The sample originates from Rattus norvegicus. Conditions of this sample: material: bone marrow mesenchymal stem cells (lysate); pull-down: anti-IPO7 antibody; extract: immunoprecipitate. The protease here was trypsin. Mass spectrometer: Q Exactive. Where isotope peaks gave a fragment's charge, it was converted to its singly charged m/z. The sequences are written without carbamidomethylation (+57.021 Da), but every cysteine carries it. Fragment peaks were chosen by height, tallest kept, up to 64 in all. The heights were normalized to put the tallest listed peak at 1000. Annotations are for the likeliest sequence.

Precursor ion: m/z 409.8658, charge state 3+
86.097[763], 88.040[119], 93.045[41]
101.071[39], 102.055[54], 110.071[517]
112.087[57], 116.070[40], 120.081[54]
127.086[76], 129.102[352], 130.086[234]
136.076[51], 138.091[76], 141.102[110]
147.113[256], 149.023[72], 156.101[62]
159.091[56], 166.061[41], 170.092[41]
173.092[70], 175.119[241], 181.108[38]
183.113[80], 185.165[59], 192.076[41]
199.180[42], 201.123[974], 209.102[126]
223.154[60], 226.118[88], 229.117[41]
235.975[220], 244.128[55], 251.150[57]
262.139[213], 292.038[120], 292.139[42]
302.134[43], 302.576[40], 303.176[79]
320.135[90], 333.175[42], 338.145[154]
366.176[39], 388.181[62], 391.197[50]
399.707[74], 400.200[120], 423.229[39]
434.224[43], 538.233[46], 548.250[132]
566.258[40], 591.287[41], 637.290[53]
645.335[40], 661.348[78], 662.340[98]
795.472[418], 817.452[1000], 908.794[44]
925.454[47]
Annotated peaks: 147.113 [y1], 262.139 [y2], 333.175 [y3], 434.224 [y4], 662.340 [y6], 400.200 [y7^2], 229.117 [b2], 566.258 [b5], 129.102 [y1-H2O], 130.086 [y1-NH3], 244.128 [y2-H2O], 209.102 [y4-NH3^2], 391.197 [y7-H2O^2], 548.250 [b5-H2O], 88.040 [a1], 201.123 [a2], 173.092 [internal TA], 223.154 [internal HI-CO], 251.150 [internal HI], 320.135 [internal EAH-H2O], 338.145 [internal EAH], 366.176 [internal HID], 86.097 [L/I immonium], 102.055 [E immonium], 110.071 [H immonium]
ID: DLEAHIDTAN[Deamidated]K
Estimated probability: 99%
Next best: none found
Mods: deamidation on N10
Elemental formula: C51H82N14O21
Calculated monoisotopic mass: 1226.5779 Da
Error: -1.9 ppm
Measured neutral mass: 1226.576 Da
Stretches of unproven order: D1-L2, E3-A4, I6-D7